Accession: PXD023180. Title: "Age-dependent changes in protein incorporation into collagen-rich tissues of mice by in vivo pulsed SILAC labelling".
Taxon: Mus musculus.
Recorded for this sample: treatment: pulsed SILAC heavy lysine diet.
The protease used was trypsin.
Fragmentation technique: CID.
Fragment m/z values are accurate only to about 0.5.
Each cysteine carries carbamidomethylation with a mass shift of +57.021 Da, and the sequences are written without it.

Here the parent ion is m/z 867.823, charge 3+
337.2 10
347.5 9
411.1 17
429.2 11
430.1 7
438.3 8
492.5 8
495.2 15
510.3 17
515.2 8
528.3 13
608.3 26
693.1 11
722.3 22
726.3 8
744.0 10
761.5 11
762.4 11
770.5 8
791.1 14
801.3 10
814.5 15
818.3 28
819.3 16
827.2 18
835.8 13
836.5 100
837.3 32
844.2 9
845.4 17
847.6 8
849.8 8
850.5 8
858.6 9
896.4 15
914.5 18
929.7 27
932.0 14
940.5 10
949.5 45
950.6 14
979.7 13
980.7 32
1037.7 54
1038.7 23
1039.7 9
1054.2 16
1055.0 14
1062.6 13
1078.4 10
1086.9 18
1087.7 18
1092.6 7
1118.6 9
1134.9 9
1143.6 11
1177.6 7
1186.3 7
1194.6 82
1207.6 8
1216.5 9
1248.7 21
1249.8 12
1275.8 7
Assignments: 337.2 y3+ +IAK[+6.0201], 438.3 y4+ +T, 495.2 y5+ +G, 608.3 y6+ +L, 722.3 y7+ +N, 836.5 y8+ +N, 949.5 y9+ +I, 1062.6 y10+ +L, 1177.6 y11+ +D, 1248.7 y12+ +A, 929.7 y18++, 1037.7 y20++ +DT, 1086.9 y21++ +V, 1143.6 y22++ +L, 1194.6 y23++ +T, 429.2 b4+, 528.3 b5+ +V, 801.3 b8+ +DTG, 914.5 b9+ +I, 1118.6 b11+ +GM[+15.9949], 770.5 b15++, 827.2 b16++ +L, 940.5 b18++ +IN, 1054.2 b20++ +NL, 411.1 b4-H2O+, 510.3 b5-H2O+, 726.3 b7-H2O+, 896.4 b9-H2O+, 761.5 b15-H2O++, 950.6 y9+ isotope, 1249.8 y12+ isotope
Rank 1: TLTLVDTGIGM[+15.9949]TK[+6.0201]ADLINNLGTIAK[+6.0201] (0.80); alternatively TLTIVDTGIGM[+15.9949]TK[+6.0201]ADLINNLGTIAK[+6.0201] (0.15)
Precursor neutral mass: 2600.447 Da